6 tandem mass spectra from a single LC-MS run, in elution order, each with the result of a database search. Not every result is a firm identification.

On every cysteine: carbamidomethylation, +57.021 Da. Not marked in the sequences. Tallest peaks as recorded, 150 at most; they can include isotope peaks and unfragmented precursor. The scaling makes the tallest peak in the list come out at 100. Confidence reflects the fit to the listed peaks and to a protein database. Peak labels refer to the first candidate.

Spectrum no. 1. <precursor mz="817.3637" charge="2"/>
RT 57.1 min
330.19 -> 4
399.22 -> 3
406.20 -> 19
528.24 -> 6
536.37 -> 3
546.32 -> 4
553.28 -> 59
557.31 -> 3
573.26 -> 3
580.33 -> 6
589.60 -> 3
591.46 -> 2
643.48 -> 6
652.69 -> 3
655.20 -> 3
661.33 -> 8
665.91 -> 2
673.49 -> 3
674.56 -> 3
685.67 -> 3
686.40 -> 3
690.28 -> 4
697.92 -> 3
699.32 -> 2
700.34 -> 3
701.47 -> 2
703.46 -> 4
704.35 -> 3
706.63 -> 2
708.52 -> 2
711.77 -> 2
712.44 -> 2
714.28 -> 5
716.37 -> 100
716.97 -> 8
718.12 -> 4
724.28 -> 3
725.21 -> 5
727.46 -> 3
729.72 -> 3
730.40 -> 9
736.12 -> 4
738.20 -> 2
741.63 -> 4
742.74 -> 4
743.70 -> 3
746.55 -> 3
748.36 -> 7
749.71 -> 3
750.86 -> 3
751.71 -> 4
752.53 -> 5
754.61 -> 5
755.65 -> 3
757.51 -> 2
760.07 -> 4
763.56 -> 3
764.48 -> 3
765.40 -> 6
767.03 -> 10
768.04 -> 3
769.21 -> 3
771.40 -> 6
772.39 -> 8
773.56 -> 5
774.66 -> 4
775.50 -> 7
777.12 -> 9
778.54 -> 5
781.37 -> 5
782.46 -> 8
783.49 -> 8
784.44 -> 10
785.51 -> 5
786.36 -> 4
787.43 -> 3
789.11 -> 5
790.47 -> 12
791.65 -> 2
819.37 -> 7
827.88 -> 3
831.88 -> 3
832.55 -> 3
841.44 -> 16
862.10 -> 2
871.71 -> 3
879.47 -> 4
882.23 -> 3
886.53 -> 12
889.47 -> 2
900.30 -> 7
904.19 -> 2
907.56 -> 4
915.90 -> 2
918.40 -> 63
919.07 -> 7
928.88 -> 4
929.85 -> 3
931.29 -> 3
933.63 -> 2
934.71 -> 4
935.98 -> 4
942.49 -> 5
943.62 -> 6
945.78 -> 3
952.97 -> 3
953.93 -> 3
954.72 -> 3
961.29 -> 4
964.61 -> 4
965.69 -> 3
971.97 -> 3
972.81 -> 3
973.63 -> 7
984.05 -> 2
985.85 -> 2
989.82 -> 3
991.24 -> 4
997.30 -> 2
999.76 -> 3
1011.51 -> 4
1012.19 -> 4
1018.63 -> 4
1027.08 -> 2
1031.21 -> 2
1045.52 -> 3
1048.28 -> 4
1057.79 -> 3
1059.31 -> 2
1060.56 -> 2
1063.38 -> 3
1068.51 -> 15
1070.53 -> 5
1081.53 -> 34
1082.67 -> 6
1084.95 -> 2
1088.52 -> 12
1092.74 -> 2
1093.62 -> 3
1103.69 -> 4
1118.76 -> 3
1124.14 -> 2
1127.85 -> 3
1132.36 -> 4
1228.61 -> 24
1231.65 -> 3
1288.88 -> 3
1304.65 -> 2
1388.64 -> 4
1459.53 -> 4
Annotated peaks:
406.20  y3
553.28  y4
716.37  y5
886.53  y7
1088.52  y9
1304.65  y11
330.19  b3
546.32  b5
661.33  b6
748.36  b7
819.37  b8
918.40  b9
1081.53  b10
1228.61  b11
699.32  y5-NH3
1070.53  y9-H2O
399.22  b4-H2O
528.24  b5-H2O
730.40  b7-H2O
1082.67  b10 isotope
Putative peptide: [+27.9949]-SLTSEDSAVYFCAR - 85%

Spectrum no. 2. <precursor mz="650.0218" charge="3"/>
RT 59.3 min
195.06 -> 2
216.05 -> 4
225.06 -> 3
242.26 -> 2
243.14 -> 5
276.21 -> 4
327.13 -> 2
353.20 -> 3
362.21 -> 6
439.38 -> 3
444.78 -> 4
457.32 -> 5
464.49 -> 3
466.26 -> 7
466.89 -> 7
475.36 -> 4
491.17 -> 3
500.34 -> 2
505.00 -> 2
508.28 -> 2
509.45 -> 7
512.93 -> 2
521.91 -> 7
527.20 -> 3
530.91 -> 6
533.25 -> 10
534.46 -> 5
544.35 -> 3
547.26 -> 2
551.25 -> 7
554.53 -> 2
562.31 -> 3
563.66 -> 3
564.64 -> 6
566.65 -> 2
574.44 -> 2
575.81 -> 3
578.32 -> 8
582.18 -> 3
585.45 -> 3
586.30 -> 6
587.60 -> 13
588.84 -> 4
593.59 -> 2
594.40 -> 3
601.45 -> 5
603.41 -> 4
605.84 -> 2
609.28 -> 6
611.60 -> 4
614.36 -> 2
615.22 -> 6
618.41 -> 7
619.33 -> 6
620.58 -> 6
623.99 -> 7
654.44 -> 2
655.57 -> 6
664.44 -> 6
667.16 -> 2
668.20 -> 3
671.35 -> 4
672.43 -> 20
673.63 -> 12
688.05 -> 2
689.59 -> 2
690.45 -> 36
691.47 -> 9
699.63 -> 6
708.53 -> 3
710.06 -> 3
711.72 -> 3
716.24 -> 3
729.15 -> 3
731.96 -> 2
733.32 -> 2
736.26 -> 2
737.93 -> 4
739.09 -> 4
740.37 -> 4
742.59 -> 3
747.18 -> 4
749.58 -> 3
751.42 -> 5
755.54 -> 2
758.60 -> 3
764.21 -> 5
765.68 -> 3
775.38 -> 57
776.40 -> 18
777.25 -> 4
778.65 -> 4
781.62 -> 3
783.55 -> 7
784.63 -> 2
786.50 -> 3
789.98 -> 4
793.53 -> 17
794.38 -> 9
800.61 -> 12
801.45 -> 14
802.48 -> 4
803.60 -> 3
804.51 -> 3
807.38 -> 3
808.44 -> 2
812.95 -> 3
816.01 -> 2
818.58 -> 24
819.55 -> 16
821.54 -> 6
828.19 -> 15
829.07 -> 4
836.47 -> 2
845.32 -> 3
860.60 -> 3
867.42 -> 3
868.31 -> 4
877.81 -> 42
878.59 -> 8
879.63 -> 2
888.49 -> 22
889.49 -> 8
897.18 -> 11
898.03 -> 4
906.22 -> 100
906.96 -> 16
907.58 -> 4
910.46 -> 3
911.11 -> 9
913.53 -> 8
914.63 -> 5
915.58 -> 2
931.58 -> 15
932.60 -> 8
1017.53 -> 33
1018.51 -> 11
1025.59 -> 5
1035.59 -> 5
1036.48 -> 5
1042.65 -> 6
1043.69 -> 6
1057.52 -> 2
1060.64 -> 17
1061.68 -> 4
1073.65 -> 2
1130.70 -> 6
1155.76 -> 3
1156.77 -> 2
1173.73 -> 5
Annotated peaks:
475.36  y4
603.41  y5
690.45  y6
818.58  y7
931.58  y8
1060.64  y9
1173.73  y10
587.60  y10²⁺
828.19  y14²⁺
877.81  y15²⁺
906.22  y16²⁺
195.06  b2
551.25  b5
775.38  b7
888.49  b8
1017.53  b9
1130.70  b10
672.43  y6-H2O
801.45  y7-NH3
897.18  y16-H2O²⁺
533.25  b5-H2O
691.47  y6 isotope
776.40  b7 isotope
802.48  y7-NH3 isotope
819.55  y7 isotope
889.49  b8 isotope
932.60  y8 isotope
1018.51  b9 isotope
1061.68  y9 isotope
Putative peptide: HGVQELE[-18.0106]IELQSQLSKK - 85%

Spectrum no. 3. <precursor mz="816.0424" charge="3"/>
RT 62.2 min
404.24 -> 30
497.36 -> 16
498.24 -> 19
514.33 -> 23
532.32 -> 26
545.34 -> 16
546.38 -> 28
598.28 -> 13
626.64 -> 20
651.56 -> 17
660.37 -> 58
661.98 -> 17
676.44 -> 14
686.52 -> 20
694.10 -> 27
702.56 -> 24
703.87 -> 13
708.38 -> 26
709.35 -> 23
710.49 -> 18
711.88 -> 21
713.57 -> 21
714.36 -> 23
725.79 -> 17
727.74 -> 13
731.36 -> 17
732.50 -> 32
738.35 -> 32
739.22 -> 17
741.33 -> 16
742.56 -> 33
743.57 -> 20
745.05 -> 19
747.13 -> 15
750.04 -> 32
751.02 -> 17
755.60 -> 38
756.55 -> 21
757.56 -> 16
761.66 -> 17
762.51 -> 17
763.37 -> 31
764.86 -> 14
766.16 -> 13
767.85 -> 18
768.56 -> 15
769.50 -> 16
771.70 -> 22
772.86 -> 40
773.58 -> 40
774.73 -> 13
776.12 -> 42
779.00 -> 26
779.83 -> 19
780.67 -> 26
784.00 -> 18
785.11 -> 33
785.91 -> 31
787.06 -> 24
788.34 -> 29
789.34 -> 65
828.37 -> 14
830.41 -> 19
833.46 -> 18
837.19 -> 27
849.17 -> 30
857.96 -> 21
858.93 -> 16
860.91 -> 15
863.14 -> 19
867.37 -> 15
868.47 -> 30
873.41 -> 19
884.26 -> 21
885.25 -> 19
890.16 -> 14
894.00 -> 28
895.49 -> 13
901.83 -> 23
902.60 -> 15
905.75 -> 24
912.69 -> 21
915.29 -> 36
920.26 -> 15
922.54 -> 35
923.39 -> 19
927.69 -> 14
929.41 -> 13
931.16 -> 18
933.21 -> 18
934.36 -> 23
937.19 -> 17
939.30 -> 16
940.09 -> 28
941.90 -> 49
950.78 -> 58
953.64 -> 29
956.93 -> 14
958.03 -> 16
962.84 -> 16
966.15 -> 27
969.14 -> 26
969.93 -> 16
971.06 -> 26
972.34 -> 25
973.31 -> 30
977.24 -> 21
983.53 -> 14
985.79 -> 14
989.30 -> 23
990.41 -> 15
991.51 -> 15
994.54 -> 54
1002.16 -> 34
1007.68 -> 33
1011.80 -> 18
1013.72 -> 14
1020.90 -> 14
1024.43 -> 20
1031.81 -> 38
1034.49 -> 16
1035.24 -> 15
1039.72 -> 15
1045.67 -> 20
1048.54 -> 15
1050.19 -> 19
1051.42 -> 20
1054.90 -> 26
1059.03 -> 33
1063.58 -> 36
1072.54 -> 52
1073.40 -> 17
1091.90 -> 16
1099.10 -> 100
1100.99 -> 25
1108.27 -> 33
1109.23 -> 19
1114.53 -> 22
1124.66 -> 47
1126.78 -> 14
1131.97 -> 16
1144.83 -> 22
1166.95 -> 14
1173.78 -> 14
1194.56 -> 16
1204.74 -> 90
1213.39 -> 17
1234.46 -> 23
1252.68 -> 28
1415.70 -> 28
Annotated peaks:
660.37  y6
773.58  y7
902.60  y8
1031.81  y9
661.98  y11²⁺
994.54  y16²⁺
1059.03  y17²⁺
546.38  b5
732.50  b6
895.49  b7
1124.66  b9
1252.68  b10
1415.70  b11
772.86  b12²⁺
1072.54  b17²⁺
1108.27  b18²⁺
774.73  y7 isotope
Putative peptide: [+27.9949]-TEAESWYQTKYEELQQTAGR - 55%; alternatively T[+27.9949]EAESWYQTKYEELQQTAGR - 25%

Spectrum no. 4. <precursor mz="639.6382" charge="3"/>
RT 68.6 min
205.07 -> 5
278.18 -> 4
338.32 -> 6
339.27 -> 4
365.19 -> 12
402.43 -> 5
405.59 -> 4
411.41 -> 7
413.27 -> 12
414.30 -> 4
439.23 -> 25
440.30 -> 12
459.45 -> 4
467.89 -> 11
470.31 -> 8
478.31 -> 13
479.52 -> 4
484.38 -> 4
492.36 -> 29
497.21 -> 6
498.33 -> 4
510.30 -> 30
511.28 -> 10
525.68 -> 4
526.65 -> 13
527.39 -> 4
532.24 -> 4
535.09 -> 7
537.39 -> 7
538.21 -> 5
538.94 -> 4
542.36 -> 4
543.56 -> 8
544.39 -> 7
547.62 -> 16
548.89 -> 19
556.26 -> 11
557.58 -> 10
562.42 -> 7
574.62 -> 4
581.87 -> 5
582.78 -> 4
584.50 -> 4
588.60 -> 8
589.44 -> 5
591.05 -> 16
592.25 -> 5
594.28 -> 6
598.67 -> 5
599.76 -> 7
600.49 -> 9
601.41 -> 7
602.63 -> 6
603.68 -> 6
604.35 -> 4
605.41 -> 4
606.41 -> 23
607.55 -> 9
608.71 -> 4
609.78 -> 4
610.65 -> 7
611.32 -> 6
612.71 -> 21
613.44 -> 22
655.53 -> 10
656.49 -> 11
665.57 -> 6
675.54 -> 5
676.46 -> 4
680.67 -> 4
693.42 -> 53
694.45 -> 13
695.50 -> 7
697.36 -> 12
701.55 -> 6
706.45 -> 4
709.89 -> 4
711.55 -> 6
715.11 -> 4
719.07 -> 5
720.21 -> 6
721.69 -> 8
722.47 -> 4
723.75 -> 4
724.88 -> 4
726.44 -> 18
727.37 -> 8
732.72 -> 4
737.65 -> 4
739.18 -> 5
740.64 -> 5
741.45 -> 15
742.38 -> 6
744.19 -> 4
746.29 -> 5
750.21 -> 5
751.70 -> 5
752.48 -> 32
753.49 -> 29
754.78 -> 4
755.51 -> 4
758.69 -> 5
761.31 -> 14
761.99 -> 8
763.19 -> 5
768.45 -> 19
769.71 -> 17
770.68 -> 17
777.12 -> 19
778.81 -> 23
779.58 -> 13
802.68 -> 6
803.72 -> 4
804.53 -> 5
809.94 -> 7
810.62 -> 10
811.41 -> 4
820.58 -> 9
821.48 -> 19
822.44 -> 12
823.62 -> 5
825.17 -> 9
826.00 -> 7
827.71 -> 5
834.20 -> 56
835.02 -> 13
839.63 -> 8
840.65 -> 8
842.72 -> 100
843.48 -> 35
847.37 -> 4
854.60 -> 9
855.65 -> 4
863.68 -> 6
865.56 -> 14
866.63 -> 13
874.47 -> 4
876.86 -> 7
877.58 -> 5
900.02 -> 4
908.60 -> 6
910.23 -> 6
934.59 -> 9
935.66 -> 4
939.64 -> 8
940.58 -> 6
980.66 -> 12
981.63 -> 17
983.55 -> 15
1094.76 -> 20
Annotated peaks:
278.18  y2
365.19  y3
478.31  y4
606.41  y5
693.42  y6
821.48  y7
934.59  y8
467.89  y8²⁺
778.81  y13²⁺
842.72  y14²⁺
741.45  b6
854.60  b7
983.55  b8
492.36  b8²⁺
548.89  b9²⁺
777.12  b13²⁺
820.58  b14²⁺
834.20  y14-H2O²⁺
656.49  b11²⁺ or y11-H2O²⁺
607.55  y5 isotope
694.45  y6 isotope
742.38  b6 isotope
822.44  y7 isotope
855.65  b7 isotope
935.66  y8 isotope
Putative peptide: TMQNLEIELQSQLSMK and an aluminium ion in place of three protons (+23.958 Da), position not fixed by the fragments - 90%

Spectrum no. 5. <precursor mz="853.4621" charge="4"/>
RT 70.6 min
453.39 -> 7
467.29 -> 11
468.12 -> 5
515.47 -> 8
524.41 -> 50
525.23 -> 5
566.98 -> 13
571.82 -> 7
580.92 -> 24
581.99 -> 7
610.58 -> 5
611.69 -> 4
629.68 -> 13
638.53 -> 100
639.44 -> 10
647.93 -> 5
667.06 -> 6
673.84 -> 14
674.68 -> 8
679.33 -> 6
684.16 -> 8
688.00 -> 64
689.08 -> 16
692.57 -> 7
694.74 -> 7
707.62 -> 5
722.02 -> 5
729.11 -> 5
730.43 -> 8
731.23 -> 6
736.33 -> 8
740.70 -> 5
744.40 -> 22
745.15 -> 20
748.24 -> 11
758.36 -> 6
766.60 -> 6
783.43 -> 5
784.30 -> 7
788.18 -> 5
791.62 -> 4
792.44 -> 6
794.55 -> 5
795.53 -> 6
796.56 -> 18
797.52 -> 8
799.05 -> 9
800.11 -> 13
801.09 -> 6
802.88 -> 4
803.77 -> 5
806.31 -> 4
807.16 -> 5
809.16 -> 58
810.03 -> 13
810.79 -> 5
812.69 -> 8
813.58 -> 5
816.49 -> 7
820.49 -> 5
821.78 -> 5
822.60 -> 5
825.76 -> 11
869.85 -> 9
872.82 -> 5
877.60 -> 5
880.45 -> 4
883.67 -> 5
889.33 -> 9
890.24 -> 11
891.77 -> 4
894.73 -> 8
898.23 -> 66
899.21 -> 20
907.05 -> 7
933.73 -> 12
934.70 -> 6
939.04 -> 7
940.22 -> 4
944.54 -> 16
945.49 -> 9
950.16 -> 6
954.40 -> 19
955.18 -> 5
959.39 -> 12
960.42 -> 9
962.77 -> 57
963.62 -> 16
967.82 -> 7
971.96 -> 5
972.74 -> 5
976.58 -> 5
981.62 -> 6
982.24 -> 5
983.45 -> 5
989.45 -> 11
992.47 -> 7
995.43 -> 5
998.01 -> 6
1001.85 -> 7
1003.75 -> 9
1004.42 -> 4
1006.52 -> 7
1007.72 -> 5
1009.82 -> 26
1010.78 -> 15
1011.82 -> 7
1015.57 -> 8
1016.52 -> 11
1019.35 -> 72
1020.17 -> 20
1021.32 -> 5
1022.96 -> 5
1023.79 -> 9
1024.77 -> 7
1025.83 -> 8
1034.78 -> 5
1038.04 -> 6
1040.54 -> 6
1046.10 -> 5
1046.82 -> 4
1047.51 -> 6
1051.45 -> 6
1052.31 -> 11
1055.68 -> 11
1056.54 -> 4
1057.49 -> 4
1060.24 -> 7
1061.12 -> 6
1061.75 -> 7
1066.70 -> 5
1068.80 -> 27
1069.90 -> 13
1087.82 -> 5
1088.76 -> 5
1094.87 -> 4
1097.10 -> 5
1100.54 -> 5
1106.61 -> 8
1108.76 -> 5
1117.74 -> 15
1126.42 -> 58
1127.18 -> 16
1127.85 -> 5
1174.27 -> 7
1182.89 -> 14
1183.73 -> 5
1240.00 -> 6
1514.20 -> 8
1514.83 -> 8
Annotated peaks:
1106.61  y10
812.69  y14²⁺
869.85  y15²⁺
898.23  y16²⁺
962.77  y17²⁺
1019.35  y18²⁺
1068.80  y19²⁺
1126.42  y20²⁺
1182.89  y21²⁺
796.56  b7
467.29  b8²⁺
1047.51  b9
524.41  b9²⁺
580.92  b10²⁺
638.53  b11²⁺
688.00  b12²⁺
744.40  b13²⁺
809.16  b14²⁺
959.39  b17²⁺
797.52  b7 isotope
Putative peptide: IQVRLGEHNIN[+0.9840]VLEGNEQFIDAANIIKHPK - 95%

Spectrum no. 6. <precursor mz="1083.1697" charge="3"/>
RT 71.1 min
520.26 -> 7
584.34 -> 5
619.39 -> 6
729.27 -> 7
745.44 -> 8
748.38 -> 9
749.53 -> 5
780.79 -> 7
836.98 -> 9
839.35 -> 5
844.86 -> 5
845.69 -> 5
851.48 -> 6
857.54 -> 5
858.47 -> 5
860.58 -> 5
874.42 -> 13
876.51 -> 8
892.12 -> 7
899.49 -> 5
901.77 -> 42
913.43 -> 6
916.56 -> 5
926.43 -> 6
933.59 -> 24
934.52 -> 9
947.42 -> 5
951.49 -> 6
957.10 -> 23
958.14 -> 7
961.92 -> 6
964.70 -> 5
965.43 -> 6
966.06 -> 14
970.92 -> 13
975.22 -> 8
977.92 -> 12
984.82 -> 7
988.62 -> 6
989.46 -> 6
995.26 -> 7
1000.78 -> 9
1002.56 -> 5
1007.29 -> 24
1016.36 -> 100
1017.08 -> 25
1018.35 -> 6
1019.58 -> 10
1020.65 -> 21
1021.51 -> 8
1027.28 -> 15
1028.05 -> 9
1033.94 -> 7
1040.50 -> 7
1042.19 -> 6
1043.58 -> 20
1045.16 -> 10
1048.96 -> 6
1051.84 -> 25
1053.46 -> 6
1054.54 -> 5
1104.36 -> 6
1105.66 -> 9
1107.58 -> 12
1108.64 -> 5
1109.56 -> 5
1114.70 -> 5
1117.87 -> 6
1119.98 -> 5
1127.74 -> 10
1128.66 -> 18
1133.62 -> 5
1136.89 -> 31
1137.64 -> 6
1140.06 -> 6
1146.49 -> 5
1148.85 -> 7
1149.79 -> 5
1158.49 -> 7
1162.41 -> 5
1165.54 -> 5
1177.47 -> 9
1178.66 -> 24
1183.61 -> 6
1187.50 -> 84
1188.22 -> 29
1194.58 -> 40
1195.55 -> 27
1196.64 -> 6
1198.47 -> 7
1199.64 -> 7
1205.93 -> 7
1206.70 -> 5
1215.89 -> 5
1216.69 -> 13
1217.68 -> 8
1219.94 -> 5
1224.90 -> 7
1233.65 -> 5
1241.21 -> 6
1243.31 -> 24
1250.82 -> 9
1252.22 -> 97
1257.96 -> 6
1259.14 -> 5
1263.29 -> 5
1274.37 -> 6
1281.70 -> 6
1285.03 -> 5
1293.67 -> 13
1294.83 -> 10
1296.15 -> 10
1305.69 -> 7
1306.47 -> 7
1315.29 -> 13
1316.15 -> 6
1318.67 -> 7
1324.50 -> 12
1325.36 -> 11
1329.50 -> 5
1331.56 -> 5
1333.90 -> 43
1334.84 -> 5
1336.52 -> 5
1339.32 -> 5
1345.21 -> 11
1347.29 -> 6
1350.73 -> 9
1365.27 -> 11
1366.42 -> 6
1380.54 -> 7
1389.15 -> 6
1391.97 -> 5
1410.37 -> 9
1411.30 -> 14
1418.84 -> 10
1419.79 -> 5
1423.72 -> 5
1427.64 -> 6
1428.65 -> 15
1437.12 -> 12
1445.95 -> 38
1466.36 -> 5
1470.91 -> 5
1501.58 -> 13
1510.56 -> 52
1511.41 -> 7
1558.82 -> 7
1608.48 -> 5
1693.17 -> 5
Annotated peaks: no ion series assigned
Putative peptide: unknown

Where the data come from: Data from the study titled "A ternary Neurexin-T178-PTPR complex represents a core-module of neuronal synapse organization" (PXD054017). Species in the dataset: Mus musculus and Rattus norvegicus. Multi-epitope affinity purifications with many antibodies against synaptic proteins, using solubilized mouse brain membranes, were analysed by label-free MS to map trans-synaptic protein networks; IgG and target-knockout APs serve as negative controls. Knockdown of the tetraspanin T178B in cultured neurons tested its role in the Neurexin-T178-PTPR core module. Experimental condition: material: brain membrane fraction; genotype: HA-CBLN1 knock-in; treatment: affinity purification with anti-HA-CBLN1; method: Orbitrap Elite, CID top10. Digest: trypsin. Fragment masses are of low resolution, good to about 0.5 m/z.